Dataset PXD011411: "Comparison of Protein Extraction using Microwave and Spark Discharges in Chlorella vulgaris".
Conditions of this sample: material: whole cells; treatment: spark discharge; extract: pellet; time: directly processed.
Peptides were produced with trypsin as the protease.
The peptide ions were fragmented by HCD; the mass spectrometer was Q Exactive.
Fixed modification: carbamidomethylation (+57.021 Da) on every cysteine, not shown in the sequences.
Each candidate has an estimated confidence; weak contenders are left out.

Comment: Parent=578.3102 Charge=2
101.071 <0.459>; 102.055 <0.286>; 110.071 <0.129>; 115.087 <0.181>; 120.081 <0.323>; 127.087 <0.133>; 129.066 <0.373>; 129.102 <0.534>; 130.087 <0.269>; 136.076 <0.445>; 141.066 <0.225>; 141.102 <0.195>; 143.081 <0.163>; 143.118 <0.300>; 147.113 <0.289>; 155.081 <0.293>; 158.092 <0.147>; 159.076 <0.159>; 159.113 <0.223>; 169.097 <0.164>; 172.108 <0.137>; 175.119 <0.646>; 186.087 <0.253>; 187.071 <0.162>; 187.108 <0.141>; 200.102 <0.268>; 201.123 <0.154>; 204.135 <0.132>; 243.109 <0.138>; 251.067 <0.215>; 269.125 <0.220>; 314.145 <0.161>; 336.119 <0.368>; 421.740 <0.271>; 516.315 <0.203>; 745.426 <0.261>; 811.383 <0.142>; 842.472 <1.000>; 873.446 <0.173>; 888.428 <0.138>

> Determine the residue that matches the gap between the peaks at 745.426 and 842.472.
The step is 97.046; proline (P) has residue mass 97.053 and matches it.

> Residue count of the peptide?
A total of 11 residues.

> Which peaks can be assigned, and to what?
101.071: a2
129.066: b2
158.092: y1-NH3
172.108: a3
175.119: y1
200.102: b3
243.109: GAN internal
314.145: b4
421.740: y7++
516.315: y4
745.426: y6
842.472: y7

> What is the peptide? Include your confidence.
AGANPTQLLDR
How sure: secure, 99%
Not ruled out: none

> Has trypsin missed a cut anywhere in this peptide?
Zero missed sites.

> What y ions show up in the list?
y1, y4, y6 and y7.

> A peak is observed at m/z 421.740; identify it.
The ion y7++ accounts for m/z 421.740: the last 7 residues (PTQLLDR), charge 2+.